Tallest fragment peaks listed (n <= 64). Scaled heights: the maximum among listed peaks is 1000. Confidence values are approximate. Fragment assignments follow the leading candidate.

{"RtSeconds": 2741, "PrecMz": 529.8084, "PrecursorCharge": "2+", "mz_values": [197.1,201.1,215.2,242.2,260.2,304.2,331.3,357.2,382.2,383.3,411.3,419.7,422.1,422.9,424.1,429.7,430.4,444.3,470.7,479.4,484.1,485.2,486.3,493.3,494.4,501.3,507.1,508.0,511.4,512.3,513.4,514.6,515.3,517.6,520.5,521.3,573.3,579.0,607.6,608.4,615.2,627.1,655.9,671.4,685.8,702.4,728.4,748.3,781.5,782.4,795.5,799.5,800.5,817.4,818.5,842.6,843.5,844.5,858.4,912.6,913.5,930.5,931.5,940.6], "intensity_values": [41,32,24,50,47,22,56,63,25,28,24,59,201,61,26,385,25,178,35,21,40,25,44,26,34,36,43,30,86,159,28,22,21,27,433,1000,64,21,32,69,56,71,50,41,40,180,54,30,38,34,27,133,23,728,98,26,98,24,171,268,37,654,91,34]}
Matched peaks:
- y2, 260.2
- y3, 331.3
- y4, 444.3
- y5, 573.3
- y6, 702.4
- y7, 817.4
- y8, 930.5
- b3, 357.2
- b4, 486.3
- b5, 615.2
- b6, 728.4
- b7, 799.5
- b8, 912.6
- b7-H2O, 781.5
- parent-H2O^2+, 520.5
- y7 isotope, 818.5
- y8 isotope, 931.5
Proposed peptides:
1. KIDEELALK: confident, 99%
Elemental formula: C47H83N11O16
Monoisotopic mass: 1057.6019 Da
Precursor error: +0.3 ppm
Explained intensity: 48%
Bond coverage: 8 of 8
Protein match: Small ribosomal subunit protein bS16 (rpsP, P21474)
Position in protein: 50-58
Organism: Bacillus subtilis
Precursor neutral mass: 1057.602 Da
Cleavage: one end was not made by the enzyme
Order not fixed by the main ion series: none

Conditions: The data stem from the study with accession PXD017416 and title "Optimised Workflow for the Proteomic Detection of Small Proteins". The sample analysed here came from Bacillus subtilis subsp. subtilis str. 168. Experimental condition: strain: 168 trp+; material: cells; extract: trypsin digest; method: LTQ Orbitrap Elite, CID. Digestion of the proteins employed trypsin. Fragmentation = CID. Fragment m/z values are accurate only to about 0.5.